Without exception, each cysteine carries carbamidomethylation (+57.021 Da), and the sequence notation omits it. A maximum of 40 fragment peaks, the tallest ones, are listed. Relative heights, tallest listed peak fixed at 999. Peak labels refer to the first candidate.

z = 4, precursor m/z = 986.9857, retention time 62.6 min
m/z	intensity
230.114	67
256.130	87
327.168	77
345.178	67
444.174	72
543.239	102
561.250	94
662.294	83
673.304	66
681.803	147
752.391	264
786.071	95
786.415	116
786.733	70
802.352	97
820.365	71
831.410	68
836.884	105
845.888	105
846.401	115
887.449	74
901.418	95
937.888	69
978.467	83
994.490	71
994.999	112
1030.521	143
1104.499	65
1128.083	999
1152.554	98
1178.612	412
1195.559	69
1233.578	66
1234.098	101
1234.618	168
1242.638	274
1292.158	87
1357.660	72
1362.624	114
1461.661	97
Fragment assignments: y15²⁺ = 887.449; y17²⁺ +DV = 994.490; y20²⁺ +PVA = 1128.083; y20³⁺ = 752.391; y21²⁺ +T = 1178.612; y21³⁺ = 786.071; y22²⁺ +Q = 1242.638; y23²⁺ +V = 1292.158; b4 = 345.178; b6 +SE = 561.250; b7 +T = 662.294; b9 +GT = 820.365; b12 +VNA = 1104.499; b13 +E = 1233.578; b14 +E = 1362.624; b15 +V = 1461.661; y22-NH3²⁺ = 1234.098; b3-H2O = 256.130; b4-H2O = 327.168; b6-H2O = 543.239; b9-H2O = 802.352; b10-H2O = 901.418; QT internal = 230.114; NAEE internal = 444.174; y17²⁺ 13C = 994.999
Hits:
  ATTASETGTVNAEEVQTPVADVIGSLNHPPFEEHLQR (probable)
Elemental formula: C169H266N48O61 | Monoisotopic mass: 3943.9188 Da | Explained intensity: 71% | Bonds covered: 12 of 36 | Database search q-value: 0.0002 | Source protein: Elongator complex protein 2 (elp2, O94533) | Residues: 481-517 | Measured neutral mass: 3943.914 Da | Order not fixed by the main ion series: A1-A4, S5-E6, G8-T9, V10-A12, P18-A20, D21-V22, I23-R37

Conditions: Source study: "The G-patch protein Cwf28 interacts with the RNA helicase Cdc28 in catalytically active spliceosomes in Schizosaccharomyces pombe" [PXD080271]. The sample was sourced from Schizosaccharomyces pombe. The study asks which proteins associate with the essential fission yeast G-patch protein Cwf28, to place it within the spliceosome. Native Cwf28-containing complexes were isolated by tandem affinity purification from a TAP-tagged strain and identified by LC-MS/MS. Two biological replicates were each measured in technical duplicate, with no control pulldown. Experimental condition: strain: h- cwf28-TAP::KanMX4; genotype: Cwf28 C-terminally TAP-tagged; material: tandem affinity purification eluate from cells; treatment: bait: Cwf28-TAP; medium: YE + 5S, 32 °C; extract: tandem affinity purification, tryptic digest. The protease here was trypsin. The measurements used LTQ Orbitrap Elite as the mass spectrometer and HCD for fragmentation.